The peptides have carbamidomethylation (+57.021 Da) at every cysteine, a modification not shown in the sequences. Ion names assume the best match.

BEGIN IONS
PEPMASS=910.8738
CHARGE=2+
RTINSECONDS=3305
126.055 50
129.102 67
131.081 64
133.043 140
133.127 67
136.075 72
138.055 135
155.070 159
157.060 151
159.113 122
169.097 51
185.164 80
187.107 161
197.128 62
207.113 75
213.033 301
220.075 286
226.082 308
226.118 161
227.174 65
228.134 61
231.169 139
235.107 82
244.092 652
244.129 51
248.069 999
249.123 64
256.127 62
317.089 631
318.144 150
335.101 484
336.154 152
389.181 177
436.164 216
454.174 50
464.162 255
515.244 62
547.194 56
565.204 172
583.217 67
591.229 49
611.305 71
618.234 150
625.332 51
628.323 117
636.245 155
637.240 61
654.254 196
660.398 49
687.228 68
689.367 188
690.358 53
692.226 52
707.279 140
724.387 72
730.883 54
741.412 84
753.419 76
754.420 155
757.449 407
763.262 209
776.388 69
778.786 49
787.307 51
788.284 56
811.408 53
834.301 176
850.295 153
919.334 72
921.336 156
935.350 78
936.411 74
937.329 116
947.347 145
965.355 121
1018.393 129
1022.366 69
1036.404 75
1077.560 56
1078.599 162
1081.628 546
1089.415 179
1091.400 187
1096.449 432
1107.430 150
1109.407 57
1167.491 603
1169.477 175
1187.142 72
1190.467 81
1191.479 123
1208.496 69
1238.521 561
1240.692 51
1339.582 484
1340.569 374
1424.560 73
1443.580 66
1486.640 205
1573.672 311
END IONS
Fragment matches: 133.043 = immonium C(cam); 220.075 = a2; 226.118 = int(TAA-H2O); 231.169 = y2; 244.129 = int(TAA); 248.069 = b2; 317.089 = b3-H2O; 318.144 = int(SFT-H2O); 335.101 = b3; 336.154 = int(SFT); 464.162 = b4-H2O; 565.204 = b5-H2O; 583.217 = b5; 636.245 = b6-H2O; 654.254 = b6; 689.367 = y6; 707.279 = b7-H2O; 776.388 = y7; 1096.449 = y9; 1167.491 = y10; 1238.521 = y11; 1339.582 = y12; 1486.640 = y13; 1573.672 = y14
Suggested sequence: SCSFTAACCSHFSSVL (almost certain)
PTMs: only the fixed ones; Mass error: +0.1 ppm; Bonds covered: 9 of 15; Protein: Ribonuclease inhibitor (RNH1, P13489); Location: 322-337; Taxon: Homo sapiens; Precursor neutral mass: 1819.733 Da; Residues whose order the peaks leave open: S1-C2, H11-S14, V15-L16

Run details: Source species: Homo sapiens. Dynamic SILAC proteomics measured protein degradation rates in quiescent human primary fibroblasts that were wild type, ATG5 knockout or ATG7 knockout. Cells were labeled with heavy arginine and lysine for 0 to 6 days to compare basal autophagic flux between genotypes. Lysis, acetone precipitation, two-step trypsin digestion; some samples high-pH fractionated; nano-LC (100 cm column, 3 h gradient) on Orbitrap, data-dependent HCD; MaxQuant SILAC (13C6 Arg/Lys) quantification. The sample: strain: HCA2-hTert; material: primary fibroblasts; genotype: ATG5 knockout; treatment: heavy SILAC labeling (13C6 Arg, 13C6 Lys); time: 4 days of labeling; medium: SILAC MEM with 15% dialyzed FBS; setting: confluent quiescent culture; fraction: 6. Fragmentation was done with HCD.